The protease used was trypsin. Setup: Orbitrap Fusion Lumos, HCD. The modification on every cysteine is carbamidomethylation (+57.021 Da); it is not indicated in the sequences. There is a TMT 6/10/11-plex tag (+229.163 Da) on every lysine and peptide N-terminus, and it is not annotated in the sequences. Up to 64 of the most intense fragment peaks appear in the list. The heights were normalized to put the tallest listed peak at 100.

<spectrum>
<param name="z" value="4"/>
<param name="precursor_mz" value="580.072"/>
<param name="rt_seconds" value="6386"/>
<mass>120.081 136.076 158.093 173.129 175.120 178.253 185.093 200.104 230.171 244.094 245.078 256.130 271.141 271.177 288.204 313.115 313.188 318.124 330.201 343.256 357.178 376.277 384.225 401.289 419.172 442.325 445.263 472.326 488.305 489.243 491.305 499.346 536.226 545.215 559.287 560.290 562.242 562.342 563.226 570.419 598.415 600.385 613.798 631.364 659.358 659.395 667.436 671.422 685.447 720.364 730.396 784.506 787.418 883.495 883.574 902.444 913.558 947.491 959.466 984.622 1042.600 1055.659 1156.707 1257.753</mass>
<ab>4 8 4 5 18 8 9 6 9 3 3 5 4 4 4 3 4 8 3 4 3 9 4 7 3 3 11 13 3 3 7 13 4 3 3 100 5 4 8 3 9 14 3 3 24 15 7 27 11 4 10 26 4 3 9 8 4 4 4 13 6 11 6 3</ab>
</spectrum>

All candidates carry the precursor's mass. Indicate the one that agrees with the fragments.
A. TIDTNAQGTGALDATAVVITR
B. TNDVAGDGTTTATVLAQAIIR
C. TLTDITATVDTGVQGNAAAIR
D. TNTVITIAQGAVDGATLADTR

Candidate B. Ion types: b and y; matched: 1 for A, 19 for B, 2 for C and 2 for D.

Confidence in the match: high, 99%
Fragment ions: 158.093: y(1)-NH3, 175.120: y(1), 200.104: int. AQ, 230.171: cleaved tag, 244.094: int. AGD, 271.141: int. AQA, 271.177: y(2)-NH3, 288.204: y(2), 313.188: int. LAQ, 384.225: int. LAQA, 401.289: y(3), 445.263: b(2), 472.326: y(4), 560.290: b(3), 600.385: y(5), 631.364: a(4), 659.358: b(4), 671.422: y(6), 730.396: b(5), 784.506: y(7), 787.418: b(6), 883.574: y(8), 902.444: b(7), 959.466: b(8), 984.622: y(9), 1055.659: y(10), 1156.707: y(11), 1257.753: y(12)